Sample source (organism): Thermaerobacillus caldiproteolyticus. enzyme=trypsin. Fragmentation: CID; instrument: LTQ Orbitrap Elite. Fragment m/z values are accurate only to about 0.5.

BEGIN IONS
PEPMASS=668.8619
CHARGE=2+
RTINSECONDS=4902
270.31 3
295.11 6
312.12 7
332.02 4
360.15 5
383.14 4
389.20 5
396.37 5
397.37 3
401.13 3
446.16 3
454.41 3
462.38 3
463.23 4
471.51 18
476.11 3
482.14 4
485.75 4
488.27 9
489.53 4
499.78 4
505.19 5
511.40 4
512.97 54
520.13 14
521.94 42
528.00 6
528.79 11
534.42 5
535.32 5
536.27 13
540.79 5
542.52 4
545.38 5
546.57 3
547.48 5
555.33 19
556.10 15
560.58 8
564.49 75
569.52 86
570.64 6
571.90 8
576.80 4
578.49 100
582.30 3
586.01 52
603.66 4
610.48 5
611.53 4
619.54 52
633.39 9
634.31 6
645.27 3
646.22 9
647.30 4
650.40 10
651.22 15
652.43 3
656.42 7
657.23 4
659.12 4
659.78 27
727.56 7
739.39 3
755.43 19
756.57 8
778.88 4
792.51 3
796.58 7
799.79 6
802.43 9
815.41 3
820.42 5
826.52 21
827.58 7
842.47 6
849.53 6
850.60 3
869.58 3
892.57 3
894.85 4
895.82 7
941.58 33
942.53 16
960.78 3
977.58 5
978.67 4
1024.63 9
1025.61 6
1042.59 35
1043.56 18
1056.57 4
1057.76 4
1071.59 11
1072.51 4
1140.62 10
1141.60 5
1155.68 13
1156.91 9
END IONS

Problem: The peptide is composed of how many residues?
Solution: The peptide has 12 residues.

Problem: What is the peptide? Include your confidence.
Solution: VPYKGPLADTIY, 0.99

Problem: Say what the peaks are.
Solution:
m/z 295.11: y2
m/z 396.37: y3
m/z 511.40: y4
m/z 582.30: y5
m/z 792.51: y7
m/z 849.53: y8
m/z 977.58: y9
m/z 1140.62: y10
m/z 619.54: y11²⁺
m/z 360.15: b3
m/z 488.27: b4
m/z 545.38: b5
m/z 755.43: b7
m/z 826.52: b8
m/z 941.58: b9
m/z 471.51: b9²⁺
m/z 1042.59: b10
m/z 521.94: b10²⁺
m/z 1155.68: b11
m/z 578.49: b11²⁺
m/z 1024.63: b10-H2O
m/z 659.78: precursor-H2O²⁺
m/z 756.57: b7+i
m/z 827.58: b8+i
m/z 850.60: y8+i
m/z 942.53: b9+i
m/z 978.67: y9+i
m/z 1043.56: b10+i
m/z 1141.60: y10+i

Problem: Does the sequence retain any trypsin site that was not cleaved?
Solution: 1 skipped, after K4.

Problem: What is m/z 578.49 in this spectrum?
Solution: The annotation at m/z 578.49 is b11²⁺, which stands for the first 11 residues (VPYKGPLADTI), charge 2+.

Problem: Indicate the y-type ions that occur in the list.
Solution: y2, y3, y4, y5, y7, y8, y9, y10 and y11.

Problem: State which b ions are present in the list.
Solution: b3, b4, b5, b7, b8, b9, b10 and b11.